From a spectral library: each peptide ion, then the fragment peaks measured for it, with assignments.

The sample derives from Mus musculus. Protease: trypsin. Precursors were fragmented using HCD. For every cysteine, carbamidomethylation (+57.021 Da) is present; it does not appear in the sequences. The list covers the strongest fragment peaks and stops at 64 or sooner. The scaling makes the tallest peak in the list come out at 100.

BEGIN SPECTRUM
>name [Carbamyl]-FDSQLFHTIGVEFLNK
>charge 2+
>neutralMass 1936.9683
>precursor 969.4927
mz|norm. int.|ion
100.073|6|
100.076|100|
100.467|6|
100.471|6|
101.503|5|
103.076|7|
120.081|25|imm(F)
129.103|24|y1-H2O
130.087|9|y1-NH3
133.086|71|
147.113|7|y1
154.123|28|
171.149|29|
172.133|11|
177.112|11|
191.082|9|b1
226.119|7|
226.250|20|
226.262|7|
244.130|11|y2-NH3
261.156|37|y2
305.682|6|
306.109|12|b2
310.202|7|
328.212|21|
374.242|9|y3
382.130|7|
393.141|10|b3
460.184|6|
508.289|6|
521.202|20|b4
521.310|20|y4
555.239|30|
634.285|21|b5
650.352|10|y5
806.442|25|y7
919.519|8|y8
947.991|9|
1020.571|11|y9
1132.539|8|b9
1157.635|24|y10
1189.562|10|b10
1304.701|18|y11
1417.674|21|b12
END SPECTRUM
Certainty: 0.90

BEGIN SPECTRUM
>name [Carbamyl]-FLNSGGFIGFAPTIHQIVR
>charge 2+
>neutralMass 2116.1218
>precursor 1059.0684
mz|norm. int.|ion
100.466|4|
120.081|19|imm(F)
133.086|7|
136.076|7|
147.114|5|
148.137|5|
154.123|8|
157.134|5|
163.087|5|a1
170.118|5|
171.149|23|
175.120|15|y1
183.236|4|
191.048|4|
191.082|24|b1
211.145|7|
228.134|9|int LN
234.146|6|
239.139|5|
244.093|4|
261.161|5|int FI
304.166|6|b2
316.125|4|int NSGG
323.234|5|
327.229|5|
341.244|30|
352.225|6|
371.255|15|
418.207|5|b3
446.169|5|
457.244|5|
505.240|6|b4
515.332|6|y4
548.285|5|
559.253|5|
602.258|8|b6-NH3
619.285|19|b6
652.392|17|y5
684.431|14|
689.418|6|
766.360|12|b7
963.573|64|y8
978.489|4|
987.533|5|
1034.612|39|y9
1074.553|5|
1075.562|6|
1138.536|7|
1181.682|16|y10
1182.356|5|
1221.681|5|y11-NH3
1238.702|100|y11
1246.708|7|
1316.712|5|
1351.784|33|y12
1473.827|6|
1555.902|5|
1556.877|6|
1612.899|5|y15
1679.845|6|
1699.937|8|y16
END SPECTRUM
Certainty: 0.85

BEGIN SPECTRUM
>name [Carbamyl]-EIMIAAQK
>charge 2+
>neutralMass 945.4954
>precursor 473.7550
mz|norm. int.|ion
101.071|18|imm(Q)
102.055|39|imm(E)
104.053|11|imm(M)
110.072|7|
119.082|12|
120.081|9|
127.050|8|
129.102|19|y1-H2O
130.086|10|y1-NH3
143.082|3|int AA
143.118|6|
145.061|44|a1
147.113|18|y1
159.092|3|
169.134|5|
171.149|12|
173.056|100|b1
175.119|6|
185.129|8|int IA
185.165|3|
195.077|6|
197.128|8|
200.103|8|int AQ
202.082|9|
212.103|10|
215.139|13|
217.137|20|int IM-CO
224.128|7|
225.112|8|
225.721|5|
230.113|14|
233.165|6|
240.134|6|
241.118|3|
245.132|17|int IM
255.109|17|
256.165|5|int IAA
257.161|11|y2-H2O
258.145|24|a2
260.197|9|
271.140|7|int AAQ
273.119|6|
275.171|16|y2
286.139|31|b2
301.150|5|
316.169|13|int MIA
346.208|29|y3
358.213|3|int IMI
374.239|7|
387.207|10|int MIAA
392.240|3|
400.219|5|y4-NH3
414.234|6|
417.180|7|b3
417.246|48|y4
461.272|30|
530.330|47|y5
560.339|26|
644.342|3|y6-NH3
661.370|56|y6
673.423|25|
686.418|6|
774.453|19|y7
784.455|6|
END SPECTRUM
Certainty: 0.90